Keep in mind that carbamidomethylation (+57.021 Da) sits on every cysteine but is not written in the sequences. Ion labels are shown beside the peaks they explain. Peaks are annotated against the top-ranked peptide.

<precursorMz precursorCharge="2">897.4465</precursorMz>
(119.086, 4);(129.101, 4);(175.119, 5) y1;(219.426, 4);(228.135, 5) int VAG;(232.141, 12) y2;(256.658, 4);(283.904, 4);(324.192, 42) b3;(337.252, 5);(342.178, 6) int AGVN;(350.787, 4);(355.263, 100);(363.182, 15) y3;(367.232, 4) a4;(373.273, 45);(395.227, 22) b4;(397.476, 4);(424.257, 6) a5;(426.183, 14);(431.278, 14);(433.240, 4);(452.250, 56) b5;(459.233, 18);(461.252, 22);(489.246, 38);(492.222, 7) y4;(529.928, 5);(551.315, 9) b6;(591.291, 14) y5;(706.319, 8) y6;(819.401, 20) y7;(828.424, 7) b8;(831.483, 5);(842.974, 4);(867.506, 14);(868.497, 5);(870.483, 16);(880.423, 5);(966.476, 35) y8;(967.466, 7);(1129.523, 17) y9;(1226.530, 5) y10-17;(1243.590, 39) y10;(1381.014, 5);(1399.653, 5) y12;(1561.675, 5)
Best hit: [-17.0265]-QLVAGVNYFLDVEMGR
Est. probability: 99%
Mass error: -1.9 ppm | Cleavages seen: 13 of 15 | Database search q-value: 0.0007 | Protein: Cystatin-C (Cst3, P21460) | Position in protein: 75-90 | Organism: Mus musculus | Precursor neutral mass: 1792.878 Da | Order not shown by the fragments: Q1-V3

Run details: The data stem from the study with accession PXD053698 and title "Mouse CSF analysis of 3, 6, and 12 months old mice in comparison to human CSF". Organisms in this study: Homo sapiens and Mus musculus. 5 µl CSF digested with LysC/trypsin in deoxycholate buffer, reduced/alkylated, STAGE-tip C18 desalted; nanoLC C18 30 cm column, 200 min gradient, Q Exactive top-10 data-dependent acquisition, label-free quantification. The sample: material: cerebrospinal fluid. Cleavage enzyme: trypsin. Precursors were fragmented using HCD; instrument: Q Exactive.